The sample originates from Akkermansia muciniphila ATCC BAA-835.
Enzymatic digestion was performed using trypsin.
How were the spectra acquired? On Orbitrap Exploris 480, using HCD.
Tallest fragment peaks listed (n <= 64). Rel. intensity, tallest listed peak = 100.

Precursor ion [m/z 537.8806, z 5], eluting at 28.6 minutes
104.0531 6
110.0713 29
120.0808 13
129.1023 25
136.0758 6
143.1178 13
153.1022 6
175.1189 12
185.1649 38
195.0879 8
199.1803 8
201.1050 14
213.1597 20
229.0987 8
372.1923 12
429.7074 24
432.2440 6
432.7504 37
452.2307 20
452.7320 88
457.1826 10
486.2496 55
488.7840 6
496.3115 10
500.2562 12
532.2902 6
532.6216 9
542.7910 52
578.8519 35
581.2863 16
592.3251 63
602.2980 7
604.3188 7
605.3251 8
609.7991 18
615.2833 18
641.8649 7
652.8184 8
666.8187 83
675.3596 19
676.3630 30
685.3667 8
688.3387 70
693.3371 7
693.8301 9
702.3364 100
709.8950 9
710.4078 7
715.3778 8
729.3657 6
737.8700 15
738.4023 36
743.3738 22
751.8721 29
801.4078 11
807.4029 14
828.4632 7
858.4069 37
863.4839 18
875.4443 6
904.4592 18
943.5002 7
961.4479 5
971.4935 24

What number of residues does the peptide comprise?
The peptide has 24 residues.

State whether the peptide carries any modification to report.
No, nothing to report.

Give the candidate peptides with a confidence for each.
  RDDGSVLRFDGNAVVIIDKDNNPR (near certain, 99%)

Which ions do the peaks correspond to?
- b13++, 702.3364
- b12++, 666.8187
- y10++, 592.3251
- y8++, 486.2496
- y9++, 542.7910
- internal VL-CO, 185.1649
- y7, 858.4069
- b14++, 751.8721
- y8, 971.4935
- y7++, 429.7074
- b7, 743.3738
- internal VL, 213.1597
- b11++, 609.7991
- y5, 615.2833
- b10++, 581.2863
- immonium F, 120.0808
- y1, 175.1189
- b7++, 372.1923
- y4, 500.2562
- b15++, 801.4078
- b13-NH3++, 693.8301
- a7, 715.3778
- y11++, 641.8649
- b13-H2O++, 693.3371
- internal LRFD, 532.2902

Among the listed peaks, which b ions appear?
b7, b10, b11, b12, b13, b14 and b15.

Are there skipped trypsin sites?
Count: 3. Location: after R1, R8 and K19.

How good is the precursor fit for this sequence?
Using the theoretical m/z of 537.8799, one obtains an error of +1.3 ppm.

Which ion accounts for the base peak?
The peak at m/z 702.3364 is b13++: the first 13 residues (RDDGSVLRFDGNA), charge 2+.